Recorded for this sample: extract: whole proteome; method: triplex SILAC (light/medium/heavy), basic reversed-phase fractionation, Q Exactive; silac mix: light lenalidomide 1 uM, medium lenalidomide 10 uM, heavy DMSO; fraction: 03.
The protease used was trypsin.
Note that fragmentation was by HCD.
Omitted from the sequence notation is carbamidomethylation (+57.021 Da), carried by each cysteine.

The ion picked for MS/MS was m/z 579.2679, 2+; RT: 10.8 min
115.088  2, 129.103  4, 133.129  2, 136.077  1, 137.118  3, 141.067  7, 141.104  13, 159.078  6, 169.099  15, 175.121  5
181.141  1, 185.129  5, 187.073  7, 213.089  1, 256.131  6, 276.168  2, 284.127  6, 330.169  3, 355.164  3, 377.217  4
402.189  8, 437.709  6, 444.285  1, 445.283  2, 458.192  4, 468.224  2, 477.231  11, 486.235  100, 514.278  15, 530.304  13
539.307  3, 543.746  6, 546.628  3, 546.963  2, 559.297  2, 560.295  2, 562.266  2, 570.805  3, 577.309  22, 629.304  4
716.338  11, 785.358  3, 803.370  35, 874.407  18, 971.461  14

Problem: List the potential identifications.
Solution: ADPASSDHTTR (prob. 0.99)

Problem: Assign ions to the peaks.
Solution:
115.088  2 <none>, 129.103  4 <none>, 133.129  2 <none>, 136.077  1 <none>, 137.118  3 <none>, 141.067  7 <none>, 141.104  13 <int(PA-CO)>, 159.078  6 <a2>, 169.099  15 <int(PA)>, 175.121  5 <y1>
181.141  1 <none>, 185.129  5 <none>, 187.073  7 <b2>, 213.089  1 <int(DP)>, 256.131  6 <a3>, 276.168  2 <y2>, 284.127  6 <b3>, 330.169  3 <none>, 355.164  3 <b4>, 377.217  4 <y3>
402.189  8 <y7++>, 437.709  6 <y8++>, 444.285  1 <none>, 445.283  2 <none>, 458.192  4 <int(PASSD)>, 468.224  2 <none>, 477.231  11 <y9-H2O++>, 486.235  100 <y9++>, 514.278  15 <y4>, 530.304  13 <none>
539.307  3 <none>, 543.746  6 <y10++>, 546.628  3 <none>, 546.963  2 <none>, 559.297  2 <none>, 560.295  2 <none>, 562.266  2 <none>, 570.805  3 <none>, 577.309  22 <none>, 629.304  4 <y5>
716.338  11 <y6>, 785.358  3 <y7-H2O>, 803.370  35 <y7>, 874.407  18 <y8>, 971.461  14 <y9>

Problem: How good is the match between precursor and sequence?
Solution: Error +8.9 ppm vs. calculated m/z 579.2627.